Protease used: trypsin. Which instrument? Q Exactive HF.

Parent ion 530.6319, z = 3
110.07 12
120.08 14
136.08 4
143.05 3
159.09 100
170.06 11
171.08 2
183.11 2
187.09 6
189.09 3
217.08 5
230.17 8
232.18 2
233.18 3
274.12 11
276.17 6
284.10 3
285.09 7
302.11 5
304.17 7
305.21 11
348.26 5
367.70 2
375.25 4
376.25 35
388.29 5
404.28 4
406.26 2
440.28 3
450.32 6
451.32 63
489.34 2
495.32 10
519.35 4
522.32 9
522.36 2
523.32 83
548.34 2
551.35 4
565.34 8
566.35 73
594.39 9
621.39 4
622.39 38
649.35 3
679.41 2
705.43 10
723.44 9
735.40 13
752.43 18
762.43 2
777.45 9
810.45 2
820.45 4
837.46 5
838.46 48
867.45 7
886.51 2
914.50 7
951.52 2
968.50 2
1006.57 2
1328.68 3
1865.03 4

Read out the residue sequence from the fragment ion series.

The precursor sits at m/z 530.6319 with charge 3+, so the neutral mass is 1588.874 Da.

In the y series, reading runs from the C-terminus and begins at water plus a proton (19.018):
y1 451.32: +432.30 = K(+304.21)
y2 566.35: +115.03 = D
y3 752.43: +186.08 = W
y4 867.45: +115.02 = D
y5 968.50: +101.05 = T
From: last y ion; to: whole peptide (MH+); difference: 621.38 = a gap, left open

Series: b; read from: N-terminus; start: a proton (1.007):
b1 376.25: +375.24 = A with the terminal +304.21
b2 523.32: +147.07 = F
b3 622.39: +99.07 = V
b4 723.44: +101.05 = T
b5 838.46: +115.02 = D
Final b -> MH+ less water: 733.41 = a gap, left open

Match: (+304.21)-AFVTDWDK(+304.21), calculated mass 1588.875 Da.

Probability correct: 99%
Annotation:
451.32 y1 +K(+304.21)
566.35 y2 +D
752.43 y3 +W
867.45 y4 +D
968.50 y5 +T
376.25 b1 +(+304.21)-A
523.32 b2 +F
622.39 b3 +V
723.44 b4 +T
838.46 b5 +D
548.34 y2-H2O
735.40 y3-NH3
705.43 b4-H2O
820.45 b5-H2O
348.26 a1
495.32 a2
594.39 a3
189.09 internal TD-CO
217.08 internal TD
274.12 internal DW-CO
302.11 internal DW
120.08 imm F
159.09 imm W
305.21 cleaved tag